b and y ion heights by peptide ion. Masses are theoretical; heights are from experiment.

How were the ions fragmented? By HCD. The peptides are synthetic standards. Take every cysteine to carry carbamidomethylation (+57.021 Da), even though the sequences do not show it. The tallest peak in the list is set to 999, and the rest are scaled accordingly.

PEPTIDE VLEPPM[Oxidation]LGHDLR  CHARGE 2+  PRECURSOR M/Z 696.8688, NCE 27
<pre>
(213.160, 155) (b2)
(288.203, 166) (y2)
(342.202, 18) (b3)
(477.745, 46) (y8++)
(526.271, 999) (y9++)
(540.289, 15) (y4)
(590.793, 62) (y10++)
(597.310, 21) (y5)
(647.335, 22) (y11++)
(954.483, 53) (y8)
(1051.535, 223) (y9)
(1105.535, 23) (b10)
(1180.578, 52) (y10)
</pre>

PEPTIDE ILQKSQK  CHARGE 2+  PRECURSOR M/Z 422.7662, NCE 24
<pre>
(147.113, 237) (y1)
(227.175, 386) (b2)
(309.682, 80) (y5++)
(355.234, 60) (b3)
(362.203, 152) (y3)
(366.224, 449) (y6++)
(490.298, 214) (y4)
(570.361, 35) (b5)
(618.357, 999) (y5)
(698.420, 61) (b6)
(731.441, 432) (y6)
</pre>

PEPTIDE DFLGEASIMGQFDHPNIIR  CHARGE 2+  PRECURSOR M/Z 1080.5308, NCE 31
<pre>
(175.119, 220) (y1)
(263.103, 382) (b2)
(288.203, 87) (y2)
(376.187, 175) (b3)
(401.287, 30) (y3)
(433.208, 122) (b4)
(515.330, 49) (y4)
(562.251, 151) (b5)
(598.812, 45) (y10++)
(612.383, 900) (y5)
(633.288, 161) (b6)
(664.332, 107) (y11++)
(720.320, 133) (b7)
(720.874, 62) (y12++)
(749.442, 999) (y6)
(764.390, 146) (y13++)
(799.909, 146) (y14++)
(833.404, 37) (b8)
(864.469, 178) (y7)
(892.941, 200) (y16++)
(949.483, 152) (y17++)
(964.444, 32) (b9)
(1011.537, 217) (y8)
(1021.466, 30) (b10)
(1023.017, 70) (y18++)
(1139.596, 113) (y9)
(1196.617, 664) (y10)
(1327.658, 694) (y11)
(1440.742, 155) (y12)
(1527.774, 316) (y13)
(1548.679, 78) (b14)
(1598.811, 179) (y14)
(1727.853, 25) (y15)
(1784.875, 92) (y16)
(1985.943, 30) (b18)
</pre>

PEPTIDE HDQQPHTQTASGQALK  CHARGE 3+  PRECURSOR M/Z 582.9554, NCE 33
<pre>
(147.113, 777) (y1)
(253.093, 681) (b2)
(260.197, 240) (y2)
(331.234, 197) (y3)
(372.165, 574) (b6++)
(422.688, 423) (b7++)
(486.718, 337) (b8++)
(509.210, 430) (b4)
(571.302, 346) (y11++)
(572.760, 323) (b10++)
(619.828, 330) (y12++)
(674.383, 285) (y7)
(708.816, 662) (b13++)
(744.335, 999) (b14++)
(775.431, 394) (y8)
(805.400, 489) (y15++)
(903.489, 273) (y9)
</pre>

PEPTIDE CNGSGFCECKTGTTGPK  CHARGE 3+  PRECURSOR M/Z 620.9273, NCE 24
<pre>
(147.113, 13) (y1)
(275.081, 240) (b2)
(301.187, 12) (y3)
(332.102, 75) (b3)
(419.134, 34) (b4)
(475.242, 50) (y9++)
(539.763, 21) (y10++)
(560.304, 19) (y6)
(619.779, 143) (y11++)
(661.352, 65) (y7)
(693.313, 92) (y12++)
(721.824, 420) (y13++)
(765.340, 230) (y14++)
(793.851, 999) (y15++)
(850.872, 195) (y16++)
</pre>

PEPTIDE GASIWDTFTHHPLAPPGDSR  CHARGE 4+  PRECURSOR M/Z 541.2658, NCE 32
<pre>
(129.066, 246) (b2)
(175.119, 111) (y1)
(216.098, 163) (b3)
(262.151, 910) (y2)
(266.130, 140) (y5++)
(314.656, 771) (y6++)
(329.182, 40) (b4)
(350.175, 28) (y7++)
(377.178, 68) (y3)
(434.199, 229) (y4)
(455.243, 107) (y9++)
(511.592, 24) (y14+++)
(515.261, 24) (b5)
(523.773, 49) (y10++)
(531.252, 999) (y5)
(549.934, 30) (y15+++)
(592.302, 47) (y11++)
(611.960, 209) (y16+++)
(627.289, 37) (b11++)
(628.305, 573) (y6)
(642.826, 65) (y12++)
(649.655, 49) (y17+++)
(675.815, 24) (b12++)
(678.666, 98) (y18+++)
(699.342, 284) (y7)
(716.360, 76) (y13++)
(732.357, 122) (b13++)
(766.884, 167) (y14++)
(767.875, 318) (b14++)
(812.426, 43) (y8)
(824.397, 297) (y15++)
(909.479, 325) (y9)
(917.437, 308) (y16++)
(1046.538, 50) (y10)
(1253.570, 23) (b11)
</pre>

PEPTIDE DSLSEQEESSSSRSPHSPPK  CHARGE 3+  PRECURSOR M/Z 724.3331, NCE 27
<pre>
(203.066, 89) (b2)
(316.150, 51) (b3)
(341.218, 136) (y3)
(403.182, 62) (b4)
(428.250, 38) (y4)
(496.767, 14) (y9++)
(583.799, 21) (y11++)
(627.315, 61) (y12++)
(662.362, 21) (y6)
(691.837, 102) (y13++)
(756.358, 156) (y14++)
(820.387, 291) (y15++)
(884.908, 329) (y16++)
(915.890, 17) (b17++)
(928.424, 999) (y17++)
(984.966, 141) (y18++)
(1012.943, 13) (b19++)
</pre>

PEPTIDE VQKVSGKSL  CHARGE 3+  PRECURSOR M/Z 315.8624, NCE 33
<pre>
(132.102, 807) (y1)
(219.134, 790) (y2)
(228.134, 176) (b2)
(347.229, 326) (y3)
(356.229, 269) (b3)
(359.727, 108) (y7++)
(404.250, 360) (y4)
(491.282, 999) (y5)
(590.351, 538) (y6)
(718.446, 89) (y7)
</pre>